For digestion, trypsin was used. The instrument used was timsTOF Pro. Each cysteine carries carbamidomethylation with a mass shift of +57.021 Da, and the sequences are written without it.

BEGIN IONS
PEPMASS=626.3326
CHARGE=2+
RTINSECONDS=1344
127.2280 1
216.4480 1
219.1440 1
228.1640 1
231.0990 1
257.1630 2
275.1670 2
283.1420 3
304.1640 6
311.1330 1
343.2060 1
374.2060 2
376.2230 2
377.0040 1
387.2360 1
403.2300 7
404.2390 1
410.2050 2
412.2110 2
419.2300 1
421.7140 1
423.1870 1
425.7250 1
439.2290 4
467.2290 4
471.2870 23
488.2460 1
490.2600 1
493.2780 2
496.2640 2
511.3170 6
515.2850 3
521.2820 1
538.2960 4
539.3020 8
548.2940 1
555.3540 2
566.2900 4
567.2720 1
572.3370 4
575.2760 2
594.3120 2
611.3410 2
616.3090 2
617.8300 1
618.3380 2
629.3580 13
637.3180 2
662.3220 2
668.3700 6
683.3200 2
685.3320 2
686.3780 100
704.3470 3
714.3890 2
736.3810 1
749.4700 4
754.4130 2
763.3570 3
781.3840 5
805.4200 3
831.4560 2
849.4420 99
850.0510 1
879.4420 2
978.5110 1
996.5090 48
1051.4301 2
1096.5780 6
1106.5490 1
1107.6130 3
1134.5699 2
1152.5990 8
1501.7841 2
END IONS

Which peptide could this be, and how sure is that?
VGVFYGGTPVQK (99%)

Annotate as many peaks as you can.
275.1670 y(2), 471.2870 y(4), 572.3370 y(5), 629.3580 y(6), 686.3780 y(7), 849.4420 y(8), 996.5090 y(9), 548.2940 y(10)++, 1152.5990 y(11), 403.2300 b(4), 566.2900 b(5), 781.3840 b(8), 668.3700 y(7)-H2O, 662.3220 b(7)-H2O, 538.2960 a(5), 304.1640 int. GVF, 410.2050 int. VFY, 467.2290 int. GVFY

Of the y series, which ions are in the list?
y2, y4, y5, y6, y7, y8, y9, y10 and y11.

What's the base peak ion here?
mz=686.3780; ion=y(7); description=the last 7 residues (GGTPVQK), charge 1+

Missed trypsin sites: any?
None were missed.